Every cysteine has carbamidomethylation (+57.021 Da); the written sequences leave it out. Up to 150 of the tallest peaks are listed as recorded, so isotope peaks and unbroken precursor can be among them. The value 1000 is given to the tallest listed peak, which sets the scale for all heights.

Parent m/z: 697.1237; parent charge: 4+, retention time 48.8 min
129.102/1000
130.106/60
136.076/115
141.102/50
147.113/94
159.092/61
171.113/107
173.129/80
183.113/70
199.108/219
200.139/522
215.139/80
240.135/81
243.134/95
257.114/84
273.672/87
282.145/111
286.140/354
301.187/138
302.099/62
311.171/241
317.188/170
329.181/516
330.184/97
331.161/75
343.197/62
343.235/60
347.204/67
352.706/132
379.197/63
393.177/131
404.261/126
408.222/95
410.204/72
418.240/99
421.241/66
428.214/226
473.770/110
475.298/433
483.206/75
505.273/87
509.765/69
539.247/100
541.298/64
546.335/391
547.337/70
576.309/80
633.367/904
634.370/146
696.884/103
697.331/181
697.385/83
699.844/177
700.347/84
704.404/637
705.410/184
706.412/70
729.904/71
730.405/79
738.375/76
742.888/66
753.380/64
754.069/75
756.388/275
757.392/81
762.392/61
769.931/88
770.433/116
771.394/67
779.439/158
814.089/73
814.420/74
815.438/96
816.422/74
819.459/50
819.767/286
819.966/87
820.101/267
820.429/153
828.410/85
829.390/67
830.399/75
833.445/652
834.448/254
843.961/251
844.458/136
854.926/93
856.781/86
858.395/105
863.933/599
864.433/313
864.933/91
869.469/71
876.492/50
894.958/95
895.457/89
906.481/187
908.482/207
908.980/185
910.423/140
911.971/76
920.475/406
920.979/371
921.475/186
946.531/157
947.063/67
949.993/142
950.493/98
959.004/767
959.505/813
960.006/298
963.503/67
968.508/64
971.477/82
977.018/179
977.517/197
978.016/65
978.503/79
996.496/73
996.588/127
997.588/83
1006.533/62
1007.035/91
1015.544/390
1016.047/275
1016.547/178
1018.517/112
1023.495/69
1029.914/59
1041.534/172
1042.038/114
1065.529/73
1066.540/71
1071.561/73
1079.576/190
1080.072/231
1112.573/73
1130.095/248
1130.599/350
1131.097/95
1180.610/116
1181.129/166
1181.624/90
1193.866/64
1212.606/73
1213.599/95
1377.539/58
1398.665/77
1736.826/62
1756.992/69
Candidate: AKEPTTQITEEVRDQLLEASAATRK
Posterior probability: 0.99
Competing matches: none found
Measured neutral mass: 2784.466 Da
What each peak is:
mz,ion
129.10,y1-H2O
633.37,y6
959.51,y17++ isotope
959.00,y17++
833.45,y8
704.40,y7
863.93,b15++
200.14,b2
329.18,b3
475.30,y4
920.48,b16++
546.34,y5
1015.54,y18++
920.98,b16++ isotope
1130.60,y20++ isotope
864.43,b15++ isotope
960.01,y17++ 2nd isotope
819.77,y22+++
1016.05,y18++ isotope
756.39,b7
820.10,y22+++ isotope
834.45,y8 isotope
843.96,y15++
1130.10,y20++
311.17,b3-H2O
1080.07,y19++ isotope
428.21,int. PTTQ
199.11,int. PT
908.48,y16++
977.52,b17++ isotope
1079.58,y19++
921.48,b16++ 2nd isotope
908.98,y16++ isotope
705.41,y7 isotope
977.02,b17++
1016.55,y18++ 2nd isotope
1041.53,b18++
317.19,y6++
779.44,y14++
946.53,y9
820.43,y22+++ 2nd isotope
634.37,y6 isotope
949.99,y17-H2O++
301.19,a3
844.46,y15++ isotope
352.71,y7++
404.26,y3
770.43,y14-H2O++
1042.04,b18++ isotope
473.77,y9++
171.11,int. PT-CO
950.49,y17-H2O++ isotope
330.18,b3 isotope
815.44,y8-H2O
1131.10,y20++ 2nd isotope
243.13,int. LE
408.22,b4-H2O
147.11,y1
854.93,b15-H2O++
1007.04,y18-NH3++
864.93,b15++ 2nd isotope
273.67,y5++
757.39,b7 isotope
215.14,int. IT
730.41,y13++ isotope
738.38,b7-H2O
331.16,int. TTQ
816.42,y8-NH3
729.90,y13++
869.47,b8
547.34,y5 isotope
706.41,y7 2nd isotope
183.11,b2-NH3
978.02,b17++ 2nd isotope
968.51,b17-NH3++
541.30,int. PTTQI
1006.53,y18-H2O++
343.20,int. TQI
130.11,y1-H2O isotope

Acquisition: Biological source: Homo sapiens. Enzyme used for proteolysis: trypsin. Precursor fragmentation: HCD.